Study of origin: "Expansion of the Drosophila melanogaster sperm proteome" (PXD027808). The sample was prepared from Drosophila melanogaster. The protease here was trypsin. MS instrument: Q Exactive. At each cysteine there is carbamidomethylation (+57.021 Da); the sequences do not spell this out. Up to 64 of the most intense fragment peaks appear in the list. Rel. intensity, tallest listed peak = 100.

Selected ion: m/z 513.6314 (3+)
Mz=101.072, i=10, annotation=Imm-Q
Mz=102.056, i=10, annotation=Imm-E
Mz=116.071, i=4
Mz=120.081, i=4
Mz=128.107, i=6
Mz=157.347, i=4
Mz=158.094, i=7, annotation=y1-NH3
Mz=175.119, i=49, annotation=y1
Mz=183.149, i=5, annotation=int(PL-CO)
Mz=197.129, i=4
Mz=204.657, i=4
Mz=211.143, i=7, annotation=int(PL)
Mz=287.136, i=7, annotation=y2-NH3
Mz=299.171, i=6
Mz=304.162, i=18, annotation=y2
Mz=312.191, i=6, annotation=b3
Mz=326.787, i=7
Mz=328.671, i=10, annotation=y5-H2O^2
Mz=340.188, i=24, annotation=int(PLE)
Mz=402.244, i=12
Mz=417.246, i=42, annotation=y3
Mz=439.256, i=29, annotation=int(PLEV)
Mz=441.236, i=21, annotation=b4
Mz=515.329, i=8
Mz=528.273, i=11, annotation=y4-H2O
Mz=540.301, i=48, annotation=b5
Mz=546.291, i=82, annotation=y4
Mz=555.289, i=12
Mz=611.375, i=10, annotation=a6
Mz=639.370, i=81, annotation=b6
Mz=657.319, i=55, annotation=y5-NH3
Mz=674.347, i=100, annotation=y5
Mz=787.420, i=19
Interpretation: TPLEVVLLQEIER 0.99
Modified residues: none
Chemical formula: C69H119N17O22
Order not fixed by the main ion series: T1-L3